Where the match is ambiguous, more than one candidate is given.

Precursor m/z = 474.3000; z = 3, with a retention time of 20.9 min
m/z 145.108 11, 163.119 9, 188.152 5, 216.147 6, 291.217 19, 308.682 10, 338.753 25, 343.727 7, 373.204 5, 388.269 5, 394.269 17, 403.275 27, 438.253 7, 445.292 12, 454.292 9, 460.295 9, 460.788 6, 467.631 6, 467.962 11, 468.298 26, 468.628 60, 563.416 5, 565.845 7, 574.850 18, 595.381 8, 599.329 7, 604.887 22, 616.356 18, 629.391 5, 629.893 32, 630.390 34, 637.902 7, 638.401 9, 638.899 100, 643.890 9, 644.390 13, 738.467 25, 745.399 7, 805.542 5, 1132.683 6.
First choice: [+144.1021]-SIRDEIK[+144.1021]K[+144.1021]
Estimated probability: 99%
Also possible: none close
Modifications: an iTRAQ 4-plex tag on the N-terminus, an iTRAQ 4-plex tag on K7 and an iTRAQ 4-plex tag on K8; Error: +0.5 ppm; Explained intensity: 40%; Bond coverage: 6 of 7; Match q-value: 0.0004; From protein: Enhancer of mRNA-decapping protein 4 (EDC4, Q6P2E9); Residues: 1042-1049; Protein's organism: Homo sapiens; Measured neutral mass: 1419.878 Da; Residues whose order the peaks leave open: I2-R3
Peak identities:
m/z 145.108 11 <?>, 163.119 9 <?>, 188.152 5 <?>, 216.147 6 <?>, 291.217 19 <y1+>, 308.682 10 <b4++>, 338.753 25 <y3++>, 343.727 7 <?>, 373.204 5 <b5++>, 388.269 5 <?>, 394.269 17 <y4-H2O++>, 403.275 27 <y4++>, 438.253 7 <?>, 445.292 12 <?>, 454.292 9 <?>, 460.295 9 <?>, 460.788 6 <y5++>, 467.631 6 <?>, 467.962 11 <?>, 468.298 26 <precursor-H2O+++>, 468.628 60 <precursor-NH3+++>, 563.416 5 <y2+>, 565.845 7 <b7++>, 574.850 18 <?>, 595.381 8 <y7++>, 599.329 7 <b4-NH3+>, 604.887 22 <?>, 616.356 18 <b4+>, 629.391 5 <?>, 629.893 32 <?>, 630.390 34 <?>, 637.902 7 <?>, 638.401 9 <?>, 638.899 100 <?>, 643.890 9 <?>, 644.390 13 <?>, 738.467 25 <?>, 745.399 7 <b5+>, 805.542 5 <y4+>, 1132.683 6 <?>.

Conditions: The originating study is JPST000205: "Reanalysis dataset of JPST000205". organism=Homo sapiens. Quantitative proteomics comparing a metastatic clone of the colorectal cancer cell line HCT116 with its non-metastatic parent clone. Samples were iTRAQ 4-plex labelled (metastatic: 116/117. iTRAQ 4-plex labelled peptides from HCT116 clones, SCX fractionation, reversed-phase LC-MS/MS on LTQ Orbitrap Velos with HCD (and CID) fragmentation. The digesting enzyme was trypsin. Instrument of acquisition: LTQ Orbitrap Velos.